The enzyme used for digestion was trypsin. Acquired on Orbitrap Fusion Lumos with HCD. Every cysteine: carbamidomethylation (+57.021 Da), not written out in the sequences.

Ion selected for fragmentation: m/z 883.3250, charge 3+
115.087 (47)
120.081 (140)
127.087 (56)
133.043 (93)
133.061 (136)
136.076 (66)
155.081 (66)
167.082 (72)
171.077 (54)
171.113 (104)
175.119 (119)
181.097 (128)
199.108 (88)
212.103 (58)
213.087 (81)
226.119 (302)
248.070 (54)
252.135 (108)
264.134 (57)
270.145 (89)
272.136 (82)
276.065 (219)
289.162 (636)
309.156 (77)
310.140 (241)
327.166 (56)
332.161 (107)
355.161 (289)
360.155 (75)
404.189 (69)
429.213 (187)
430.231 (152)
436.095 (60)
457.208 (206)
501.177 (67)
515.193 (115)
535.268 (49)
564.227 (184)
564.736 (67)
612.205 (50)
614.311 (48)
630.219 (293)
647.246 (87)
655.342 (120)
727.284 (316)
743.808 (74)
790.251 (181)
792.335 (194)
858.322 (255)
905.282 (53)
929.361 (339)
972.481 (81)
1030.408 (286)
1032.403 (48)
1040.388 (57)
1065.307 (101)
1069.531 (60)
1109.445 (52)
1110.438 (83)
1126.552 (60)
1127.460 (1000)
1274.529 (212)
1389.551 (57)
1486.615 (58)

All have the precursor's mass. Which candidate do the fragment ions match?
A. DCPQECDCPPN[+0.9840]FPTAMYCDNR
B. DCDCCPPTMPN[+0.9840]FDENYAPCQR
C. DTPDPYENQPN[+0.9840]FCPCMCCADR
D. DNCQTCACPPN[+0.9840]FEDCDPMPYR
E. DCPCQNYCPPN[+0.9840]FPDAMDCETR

Choice A (DCPQECDCPPN[+0.9840]FPTAMYCDNR).

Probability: 98%
Matched peaks: y1 175.119; y2 289.162; y3 404.189; y5 727.284; y6 858.322; y7 929.361; y8 1030.408; y9 1127.460; y10 1274.529; y11 1389.551; y12 1486.615; y12²⁺ 743.808; y13²⁺ 792.335; b2 276.065; b4 501.177; b5 630.219; b6 790.251; b7 905.282; b8 1065.307; y2-NH3 272.136; y9-H2O 1109.445; y9-NH3 1110.438; b5-H2O 612.205; a2 248.070; int PT-CO 171.113; int PT-H2O 181.097; int PT 199.108; int PN[+0.9840] 213.087; int PQ 226.119; int PTA-H2O 252.135; int PTA 270.145; int PPN[+0.9840] 310.140; int PQE 355.161; int PN[+0.9840]F 360.155; int CDC 436.095; int PPN[+0.9840]F 457.208; int CPQE 515.193; immonium F 120.081; immonium C(cam) 133.043; immonium Y 136.076